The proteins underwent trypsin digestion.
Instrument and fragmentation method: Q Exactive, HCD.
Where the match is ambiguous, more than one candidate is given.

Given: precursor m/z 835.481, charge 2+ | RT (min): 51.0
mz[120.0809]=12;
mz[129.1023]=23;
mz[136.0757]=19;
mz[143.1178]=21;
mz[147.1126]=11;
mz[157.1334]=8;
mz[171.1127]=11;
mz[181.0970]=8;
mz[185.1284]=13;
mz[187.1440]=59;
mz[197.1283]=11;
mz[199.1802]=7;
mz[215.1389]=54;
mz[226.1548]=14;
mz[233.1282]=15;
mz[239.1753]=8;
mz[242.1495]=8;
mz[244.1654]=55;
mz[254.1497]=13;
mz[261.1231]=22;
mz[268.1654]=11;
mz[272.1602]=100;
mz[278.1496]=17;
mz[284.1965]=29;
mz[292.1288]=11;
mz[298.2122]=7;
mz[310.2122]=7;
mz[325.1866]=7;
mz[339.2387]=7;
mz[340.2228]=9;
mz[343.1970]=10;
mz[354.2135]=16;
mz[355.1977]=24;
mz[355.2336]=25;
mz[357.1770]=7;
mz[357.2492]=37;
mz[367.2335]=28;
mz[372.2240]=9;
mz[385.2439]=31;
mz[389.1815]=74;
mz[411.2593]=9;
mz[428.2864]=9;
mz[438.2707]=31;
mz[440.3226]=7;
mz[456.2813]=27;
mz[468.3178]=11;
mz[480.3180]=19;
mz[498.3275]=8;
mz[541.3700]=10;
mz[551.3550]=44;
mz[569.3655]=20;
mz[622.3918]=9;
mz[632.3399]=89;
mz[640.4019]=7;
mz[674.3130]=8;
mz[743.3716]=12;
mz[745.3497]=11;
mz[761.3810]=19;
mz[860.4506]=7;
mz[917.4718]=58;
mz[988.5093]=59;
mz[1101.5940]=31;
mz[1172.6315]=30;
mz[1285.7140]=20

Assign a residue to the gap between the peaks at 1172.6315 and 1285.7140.
gap=113.0825; residue=leucine or isoleucine (L/I); residue mass=113.0841

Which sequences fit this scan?
TLGILAIAGVEPYQPK
Conf.: very high

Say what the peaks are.
b3 272.1602, y5 632.3399, int PYQ 389.1815, a2 187.1440, y9 988.5093, y8 917.4718, y2 244.1654, b2 215.1389, b6-H2O 551.3550, a4 357.2492, y10 1101.5940, b4 385.2439, y11 1172.6315, int LGI 284.1965, b4-H2O 367.2335, int GILA 355.2336, y3-NH3 355.1977, y1-H2O 129.1023, int PY 261.1231, int LG-CO 143.1178, y12 1285.7140, b6 569.3655, imm(Y) 136.0757, b5-H2O 480.3180, y6 761.3810, y3-H2O 354.2135, int PY-CO 233.1282, y2-H2O 226.1548, int LA 185.1284, b3-H2O 254.1497, y6-H2O 743.3716, y1 147.1126, int YQ 292.1288, int LG 171.1127, b2-H2O 197.1283, a6 541.3700, y3 372.2240, b5 498.3275, int IAG 242.1495, int LA-CO 157.1334, y7 860.4506, int ILA 298.2122, int AGVE 357.1770

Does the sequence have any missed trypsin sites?
No site was missed.

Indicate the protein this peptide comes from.
RNA polymerase-binding transcription factor DksA (dksA, B6ELD7), residues 16 to 31.